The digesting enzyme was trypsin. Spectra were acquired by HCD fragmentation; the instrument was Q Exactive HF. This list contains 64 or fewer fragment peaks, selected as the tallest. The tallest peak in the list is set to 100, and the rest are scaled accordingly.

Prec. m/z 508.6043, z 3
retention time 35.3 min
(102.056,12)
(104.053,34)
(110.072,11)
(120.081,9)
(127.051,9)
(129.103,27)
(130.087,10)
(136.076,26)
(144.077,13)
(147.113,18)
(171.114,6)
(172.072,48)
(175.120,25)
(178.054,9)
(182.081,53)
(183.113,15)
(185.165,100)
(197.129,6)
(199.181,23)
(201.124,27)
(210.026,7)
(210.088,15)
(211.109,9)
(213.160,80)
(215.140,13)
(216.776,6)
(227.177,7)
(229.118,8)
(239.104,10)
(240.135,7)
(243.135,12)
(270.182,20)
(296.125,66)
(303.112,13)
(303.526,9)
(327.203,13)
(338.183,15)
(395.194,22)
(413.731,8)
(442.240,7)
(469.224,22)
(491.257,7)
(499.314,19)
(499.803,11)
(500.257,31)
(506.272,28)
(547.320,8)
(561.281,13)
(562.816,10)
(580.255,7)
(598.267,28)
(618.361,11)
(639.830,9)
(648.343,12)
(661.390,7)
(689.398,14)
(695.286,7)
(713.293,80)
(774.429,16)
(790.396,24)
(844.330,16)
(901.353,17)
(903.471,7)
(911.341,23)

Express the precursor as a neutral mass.
Applying (m/z − 1.00728) × 3 yields 1522.791 Da.

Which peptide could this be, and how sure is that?
EVGNIGAGHAATALSR
Estimated probability: 99%

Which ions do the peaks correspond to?
a1	102.056
Imm-H	110.072
y1	175.120
a2	201.124
b2-H2O	211.109
b2	229.118
y8^2	413.731
y9^2	442.240
y11^2	506.272
y5	547.320
y12^2	562.816
y6	618.361
y14-NH3^2	639.830
y14^2	648.343
y7	689.398